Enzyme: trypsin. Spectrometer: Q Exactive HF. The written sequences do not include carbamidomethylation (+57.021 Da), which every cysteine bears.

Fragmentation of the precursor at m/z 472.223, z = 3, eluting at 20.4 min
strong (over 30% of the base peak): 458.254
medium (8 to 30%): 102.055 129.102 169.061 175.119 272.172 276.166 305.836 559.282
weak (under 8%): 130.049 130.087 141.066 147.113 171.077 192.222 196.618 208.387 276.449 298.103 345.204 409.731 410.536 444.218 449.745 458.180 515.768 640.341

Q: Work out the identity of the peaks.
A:
102.055  imm(E)
141.066  a2
169.061  b2
175.119  y1
276.166  y2
298.103  b3
345.204  y5++
409.731  y6++
449.745  y7-NH3++
458.254  y7++
515.768  y8++
559.282  y9++
640.341  internal PERKE

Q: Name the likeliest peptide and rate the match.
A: [-17.0265]-QGESDPERKETR (confidence 0.99)

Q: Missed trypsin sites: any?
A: Yes, 2: after R8 and K9.

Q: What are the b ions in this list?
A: b2 and b3.

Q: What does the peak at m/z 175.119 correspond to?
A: It is y1 at m/z 175.119: the last residue (R), charge 1+.

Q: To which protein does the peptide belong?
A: Cullin-3 (CUL3, Q13618), residues 681 to 692.